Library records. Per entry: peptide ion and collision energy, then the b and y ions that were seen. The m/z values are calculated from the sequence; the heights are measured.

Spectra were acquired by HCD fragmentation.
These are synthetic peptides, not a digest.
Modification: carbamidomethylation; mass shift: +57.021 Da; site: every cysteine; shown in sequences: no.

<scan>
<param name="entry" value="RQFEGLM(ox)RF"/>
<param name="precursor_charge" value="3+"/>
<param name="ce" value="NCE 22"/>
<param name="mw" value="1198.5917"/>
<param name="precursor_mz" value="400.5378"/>
<mz_array>166.086 216.621 235.115 281.143 285.167 291.657 309.653 320.168 322.187 432.235 458.223 469.223 517.764 561.278 582.307 618.299 639.328 731.383 768.371</mz_array>
<intensity_array>13 1 4 11 45 11 5 11 11 77 1 100 10 24 18 67 80 4 6</intensity_array>
<assignment>"y1" "b3(2+)" "y3(2+)" "b4(2+)" "b2" "y4(2+)" "b5(2+)" "y5(2+)" "y2" "b3" "y7(2+)" "y3" "b8(2+)" "b4" "y4" "b5" "y5" "b6" "y6"</assignment>
</scan>

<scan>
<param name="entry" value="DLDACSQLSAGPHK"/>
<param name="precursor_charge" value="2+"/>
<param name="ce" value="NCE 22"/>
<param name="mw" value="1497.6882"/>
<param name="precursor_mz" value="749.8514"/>
<mz_array>147.113 229.118 284.172 344.145 381.224 415.182 438.246 509.283 542.764 575.213 578.282 596.315 635.796 662.245 676.799 692.338 709.399 790.304 837.458 903.388 924.490 990.420 1061.457 1084.520 1118.478 1155.557 1270.584 1352.590</mz_array>
<intensity_array>11 19 3 44 13 29 37 25 20 21 68 54 100 6 2 28 34 12 21 22 56 7 8 48 4 17 17 15</intensity_array>
<assignment>"y1" "b2" "y2" "b3" "y3" "b4" "y4" "y5" "y10(2+)" "b5" "y11(2+)" "y6" "y12(2+)" "b6" "b13(2+)" "y13(2+)" "y7" "b7" "y8" "b8" "y9" "b9" "b10" "y10" "b11" "y11" "y12" "b13"</assignment>
</scan>

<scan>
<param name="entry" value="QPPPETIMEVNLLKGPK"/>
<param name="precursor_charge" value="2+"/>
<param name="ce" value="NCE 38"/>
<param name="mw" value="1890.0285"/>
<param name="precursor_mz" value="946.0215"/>
<mz_array>147.113 226.119 244.166 301.187 323.171 429.282 542.366 655.450 769.493 784.939 824.442 833.466 868.561 997.604 1128.645 1241.729 1342.776 1568.872 1665.924</mz_array>
<intensity_array>12 5 24 100 4 63 28 12 18 11 5 41 20 22 41 11 14 8 14</intensity_array>
<assignment>"y1" "b2" "y2" "y3" "b3" "y4" "y5" "y6" "y7" "y14(2+)" "b15(2+)" "y15(2+)" "y8" "y9" "y10" "y11" "y12" "y14" "y15"</assignment>
</scan>

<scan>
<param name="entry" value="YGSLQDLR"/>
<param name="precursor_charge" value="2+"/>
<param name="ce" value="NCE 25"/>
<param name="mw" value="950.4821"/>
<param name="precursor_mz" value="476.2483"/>
<mz_array>175.119 221.092 266.148 288.203 308.124 322.690 366.206 394.717 403.230 421.208 531.289 549.267 644.373 664.294 731.405 777.378 788.426</mz_array>
<intensity_array>10 60 3 67 36 5 8 3 29 5 83 3 39 10 78 1 100</intensity_array>
<assignment>"y1" "b2" "y4(2+)" "y2" "b3" "y5(2+)" "y6(2+)" "y7(2+)" "y3" "b4" "y4" "b5" "y5" "b6" "y6" "b7" "y7"</assignment>
</scan>

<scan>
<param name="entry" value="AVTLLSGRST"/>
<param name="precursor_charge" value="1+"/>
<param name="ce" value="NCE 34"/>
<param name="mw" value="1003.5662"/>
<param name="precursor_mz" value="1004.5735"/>
<mz_array>171.113 207.098 272.160 363.199 385.245 420.220 498.329 507.252 585.361 620.336 733.420 798.483 834.468 885.515 933.536</mz_array>
<intensity_array>20 2 100 7 61 11 21 12 7 7 8 43 4 18 1</intensity_array>
<assignment>"b2" "y2" "b3" "y3" "b4" "y4" "b5" "y5" "b6" "y6" "y7" "b8" "y8" "b9" "y9"</assignment>
</scan>

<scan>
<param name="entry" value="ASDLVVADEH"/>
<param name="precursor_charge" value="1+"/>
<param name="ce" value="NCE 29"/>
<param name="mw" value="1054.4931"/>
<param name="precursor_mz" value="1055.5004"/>
<mz_array>156.077 159.076 274.103 285.119 387.187 400.146 471.183 486.256 570.252 585.324 656.361 669.320 771.388 782.404 897.431 900.431 984.463</mz_array>
<intensity_array>46 1 23 36 56 55 100 77 82 29 11 17 12 15 4 11 1</intensity_array>
<assignment>"y1" "b2" "b3" "y2" "b4" "y3" "y4" "b5" "y5" "b6" "b7" "y6" "b8" "y7" "y8" "b9" "y9"</assignment>
</scan>